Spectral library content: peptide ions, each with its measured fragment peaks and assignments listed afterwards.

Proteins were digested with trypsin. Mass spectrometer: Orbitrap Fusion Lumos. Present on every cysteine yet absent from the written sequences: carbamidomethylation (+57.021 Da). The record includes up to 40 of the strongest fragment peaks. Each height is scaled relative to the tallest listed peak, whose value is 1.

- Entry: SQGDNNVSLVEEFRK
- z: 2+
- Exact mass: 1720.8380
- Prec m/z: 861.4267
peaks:
1) m/z 105.066 intensity 0.135
2) m/z 181.060 intensity 0.090
3) m/z 199.071 intensity 0.043 id b2-17
4) m/z 216.097 intensity 0.193 id b2
5) m/z 229.092 intensity 0.044 id int NN
6) m/z 273.119 intensity 0.047 id b3
7) m/z 303.214 intensity 0.051 id y2
8) m/z 322.184 intensity 0.045
9) m/z 388.147 intensity 0.040 id b4
10) m/z 401.143 intensity 0.050 id int GDNN
11) m/z 450.280 intensity 0.158 id y3
12) m/z 483.184 intensity 0.039
13) m/z 500.211 intensity 0.048
14) m/z 546.161 intensity 0.035
15) m/z 554.189 intensity 0.057
16) m/z 571.218 intensity 0.040
17) m/z 579.324 intensity 0.115 id y4
18) m/z 582.182 intensity 0.067
19) m/z 599.205 intensity 0.101 id b6-17
20) m/z 679.340 intensity 0.044
21) m/z 698.275 intensity 0.044 id b7-17
22) m/z 708.366 intensity 0.290 id y5
23) m/z 792.422 intensity 0.035
24) m/z 807.435 intensity 0.310 id y6
25) m/z 879.461 intensity 0.159
26) m/z 880.447 intensity 0.054
27) m/z 920.523 intensity 0.207 id y7
28) m/z 921.509 intensity 0.048
29) m/z 978.508 intensity 0.037
30) m/z 989.547 intensity 0.051 id y8-18
31) m/z 990.526 intensity 0.038 id y8-17
32) m/z 1007.551 intensity 1.000 id y8
33) m/z 1106.618 intensity 0.242 id y9
34) m/z 1220.647 intensity 0.123
35) m/z 1221.666 intensity 0.044
36) m/z 1334.694 intensity 0.087 id y11
37) m/z 1378.677 intensity 0.039
38) m/z 1450.747 intensity 0.039
39) m/z 1489.745 intensity 0.053
40) m/z 1506.751 intensity 0.233 id y13
Posterior probability: 99%

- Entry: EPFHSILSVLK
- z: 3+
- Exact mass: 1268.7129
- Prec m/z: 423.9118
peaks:
1) m/z 110.071 intensity 0.236 id Imm-H
2) m/z 120.081 intensity 0.312 id Imm-F
3) m/z 129.102 intensity 0.344 id y1-18
4) m/z 130.086 intensity 0.231 id y1-17
5) m/z 147.113 intensity 0.547 id y1
6) m/z 159.113 intensity 0.248 id int SV-28
7) m/z 173.128 intensity 0.146
8) m/z 181.097 intensity 0.307
9) m/z 187.108 intensity 0.280 id int SV
10) m/z 209.092 intensity 0.235 id b2-18
11) m/z 225.098 intensity 0.084 id int HS
12) m/z 242.186 intensity 0.114 id y2-18
13) m/z 257.140 intensity 0.162 id int FH-28
14) m/z 260.197 intensity 0.854 id y2
15) m/z 282.181 intensity 0.297 id int LSV-18
16) m/z 285.134 intensity 0.306 id int FH
17) m/z 300.192 intensity 0.140 id int LSV
18) m/z 310.188 intensity 0.175
19) m/z 311.170 intensity 0.239
20) m/z 359.265 intensity 0.193 id y3
21) m/z 371.182 intensity 0.090
22) m/z 372.165 intensity 0.110 id int FHS
23) m/z 439.245 intensity 0.077
24) m/z 446.297 intensity 1.000 id y4
25) m/z 457.255 intensity 0.157
26) m/z 465.224 intensity 0.402
27) m/z 493.219 intensity 0.620 id b4-18
28) m/z 552.257 intensity 0.282
29) m/z 554.308 intensity 0.091
30) m/z 559.381 intensity 0.490 id y5
31) m/z 562.240 intensity 0.709
32) m/z 579.266 intensity 0.158
33) m/z 580.251 intensity 0.911 id b5-18
34) m/z 597.276 intensity 0.208
35) m/z 647.329 intensity 0.381
36) m/z 665.340 intensity 0.533
37) m/z 675.325 intensity 0.519
38) m/z 693.334 intensity 0.319 id b6-18
39) m/z 759.498 intensity 0.099 id y7
40) m/z 896.555 intensity 0.100 id y8
Posterior probability: 99%